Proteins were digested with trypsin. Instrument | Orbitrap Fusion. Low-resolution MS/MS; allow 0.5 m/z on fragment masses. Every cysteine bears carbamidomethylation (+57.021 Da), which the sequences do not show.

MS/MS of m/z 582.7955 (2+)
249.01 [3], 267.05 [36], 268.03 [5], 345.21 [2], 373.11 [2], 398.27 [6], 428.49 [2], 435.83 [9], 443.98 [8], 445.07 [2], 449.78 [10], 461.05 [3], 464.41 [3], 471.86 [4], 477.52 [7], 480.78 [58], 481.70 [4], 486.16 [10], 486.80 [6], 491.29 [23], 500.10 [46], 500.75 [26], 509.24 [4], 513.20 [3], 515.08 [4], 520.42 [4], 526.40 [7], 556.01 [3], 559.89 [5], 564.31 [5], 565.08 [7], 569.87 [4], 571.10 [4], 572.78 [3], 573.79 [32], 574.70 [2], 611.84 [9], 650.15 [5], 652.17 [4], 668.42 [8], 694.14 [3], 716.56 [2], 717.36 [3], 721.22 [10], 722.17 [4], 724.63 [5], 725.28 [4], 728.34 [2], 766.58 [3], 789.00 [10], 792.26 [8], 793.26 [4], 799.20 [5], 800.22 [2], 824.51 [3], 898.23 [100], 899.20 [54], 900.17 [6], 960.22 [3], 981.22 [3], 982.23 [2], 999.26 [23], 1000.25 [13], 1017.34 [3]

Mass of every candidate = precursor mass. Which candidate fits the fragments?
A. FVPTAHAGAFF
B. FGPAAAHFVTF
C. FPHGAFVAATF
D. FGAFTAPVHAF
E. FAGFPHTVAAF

B, peptide FGPAAAHFVTF.

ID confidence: 99%
Peak labels: y2-H2O 249.01, y2 267.05, b4 373.11, b5 443.98, b5+i 445.07, b9^2 449.78, y9^2 480.78, b10-H2O^2 491.29, b10^2 or y10-H2O^2 500.10, y4 513.20, b6 515.08, parent-H2O^2 573.79, y5 650.15, b7 652.17, y6 721.22, y6+i 722.17, y7 792.26, y7+i 793.26, b8 799.20, b8+i 800.22, b9 898.23, b9+i 899.20, y9 960.22, b10 999.26, b10+i 1000.25, y10 1017.34